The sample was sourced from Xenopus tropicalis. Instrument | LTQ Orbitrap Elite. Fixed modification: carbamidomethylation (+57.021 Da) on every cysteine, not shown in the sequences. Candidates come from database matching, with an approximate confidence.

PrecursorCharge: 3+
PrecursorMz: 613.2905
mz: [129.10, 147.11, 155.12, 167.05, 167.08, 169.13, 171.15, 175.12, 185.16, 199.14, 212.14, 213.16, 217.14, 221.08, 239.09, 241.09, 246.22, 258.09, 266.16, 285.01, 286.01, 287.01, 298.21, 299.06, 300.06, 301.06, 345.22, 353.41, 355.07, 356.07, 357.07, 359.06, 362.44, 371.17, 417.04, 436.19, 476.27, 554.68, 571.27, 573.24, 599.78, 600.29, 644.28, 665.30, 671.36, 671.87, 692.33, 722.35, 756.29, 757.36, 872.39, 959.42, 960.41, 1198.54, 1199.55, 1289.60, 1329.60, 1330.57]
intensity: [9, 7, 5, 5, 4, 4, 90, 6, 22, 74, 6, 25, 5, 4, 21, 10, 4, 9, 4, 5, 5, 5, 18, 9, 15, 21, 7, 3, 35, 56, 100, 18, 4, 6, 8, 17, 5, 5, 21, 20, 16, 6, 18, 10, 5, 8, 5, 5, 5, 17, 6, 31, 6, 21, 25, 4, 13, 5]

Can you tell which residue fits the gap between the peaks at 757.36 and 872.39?
The two peaks differ by 115.03; this matches aspartate (D), residue mass 115.03.

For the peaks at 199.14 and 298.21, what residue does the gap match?
Difference 99.07, in line with valine (V) (residue mass 99.07).

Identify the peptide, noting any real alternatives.
VVVLMGS[+79.9663]ISDLAHCEK
ID confidence: 98%

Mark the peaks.
- a2, 171.15
- b2, 199.14
- internal MGS[+79.9663], 356.07
- y8, 959.42
- y11-H3PO4 13C, 1199.55
- internal VL, 213.16
- internal VL-CO, 185.16
- y11-H3PO4, 1198.54
- y10-H3PO4++, 571.27
- y4, 573.24
- y5, 644.28
- b3, 298.21
- y6, 757.36
- y3, 436.19
- y11-H3PO4++, 599.78
- y12-H3PO4, 1329.60
- y12-H3PO4++, 665.30
- y1-H2O, 129.10
- y1, 147.11
- y8 13C, 960.41
- y7, 872.39
- y11-H3PO4++ 13C, 600.29

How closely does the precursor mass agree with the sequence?
The calculated m/z is 613.2911, so the error is -1.0 ppm.

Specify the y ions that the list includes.
y1, y3, y4, y5, y6, y7 and y8.

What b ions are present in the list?
b2 and b3.

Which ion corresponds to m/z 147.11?
m/z 147.11 is labelled y1, which refers to the last residue (K), charge 1+.